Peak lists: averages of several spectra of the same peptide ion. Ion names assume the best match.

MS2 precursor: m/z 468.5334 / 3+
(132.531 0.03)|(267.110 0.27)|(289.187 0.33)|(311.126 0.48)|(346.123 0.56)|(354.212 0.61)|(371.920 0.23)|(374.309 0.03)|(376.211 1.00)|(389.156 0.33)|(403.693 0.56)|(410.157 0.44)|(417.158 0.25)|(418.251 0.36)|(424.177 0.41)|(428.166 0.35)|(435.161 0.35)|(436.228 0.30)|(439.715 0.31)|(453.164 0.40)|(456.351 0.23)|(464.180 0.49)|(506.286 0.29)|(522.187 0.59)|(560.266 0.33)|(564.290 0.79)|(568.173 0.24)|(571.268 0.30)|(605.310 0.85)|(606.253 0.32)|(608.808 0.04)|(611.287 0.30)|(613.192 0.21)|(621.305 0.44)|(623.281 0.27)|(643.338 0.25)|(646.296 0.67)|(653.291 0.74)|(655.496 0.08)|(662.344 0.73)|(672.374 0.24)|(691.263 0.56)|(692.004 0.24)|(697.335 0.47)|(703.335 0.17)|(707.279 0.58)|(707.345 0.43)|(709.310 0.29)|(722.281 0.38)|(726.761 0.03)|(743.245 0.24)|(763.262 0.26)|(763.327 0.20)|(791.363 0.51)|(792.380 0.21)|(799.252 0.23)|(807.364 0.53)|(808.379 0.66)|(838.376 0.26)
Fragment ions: y_3 at 289.19, y_4 at 376.21, y_6 at 605.31, y_7 at 662.34, y_8 at 791.36, b_2 at 267.11, b_4 at 453.16, b_5 at 613.19, b_7 at 799.25, b_4-H2O at 435.16, y_8 iso1 at 792.38
Candidates:
- HEADC[Carbamidomethyl]EGTQSAAK - 99%
Monoisotopic mass: 1402.5783 Da | Matched intensity: 23%

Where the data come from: Sampled organism(s): Zea mays. Fragmentation | CID.